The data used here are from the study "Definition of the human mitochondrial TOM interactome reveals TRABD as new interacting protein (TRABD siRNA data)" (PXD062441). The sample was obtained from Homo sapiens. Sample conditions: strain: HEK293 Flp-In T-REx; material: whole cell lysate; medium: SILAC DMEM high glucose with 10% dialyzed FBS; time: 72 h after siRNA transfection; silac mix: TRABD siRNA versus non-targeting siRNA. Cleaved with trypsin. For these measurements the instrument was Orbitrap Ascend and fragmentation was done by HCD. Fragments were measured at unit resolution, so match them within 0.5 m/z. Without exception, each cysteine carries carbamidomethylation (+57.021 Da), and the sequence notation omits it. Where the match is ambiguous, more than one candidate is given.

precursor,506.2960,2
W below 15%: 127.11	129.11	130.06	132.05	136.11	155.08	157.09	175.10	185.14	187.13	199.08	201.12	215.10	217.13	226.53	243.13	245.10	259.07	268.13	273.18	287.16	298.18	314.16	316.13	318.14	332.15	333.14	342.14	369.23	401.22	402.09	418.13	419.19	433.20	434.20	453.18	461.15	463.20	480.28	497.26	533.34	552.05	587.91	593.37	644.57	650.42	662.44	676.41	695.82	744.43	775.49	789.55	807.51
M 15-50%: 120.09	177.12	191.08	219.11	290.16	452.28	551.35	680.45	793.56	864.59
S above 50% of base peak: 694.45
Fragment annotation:
y1+: 185.14
a2+: 191.08
b2-H2O+: 201.12
b2+: 219.11
y2+: 298.18
b3-H2O+: 314.16
b3+: 332.15
y4-H2O+: 434.20
y4+: 452.28
y4+ M+1: 453.18
y5-H2O+: 533.34
y5+: 551.35
y6-H2O+: 662.44
y6+: 680.45
y7-H2O+: 775.49
y7+: 793.56
y8+: 864.59
Likeliest peptide: FALEVPGLR(+10) (confident, 99%)
Modifications: a heavy SILAC label on R9 | Calculated monoisotopic mass: 1010.5788 Da | Precursor error: -1.4 ppm | Precursor neutral mass: 1010.577 Da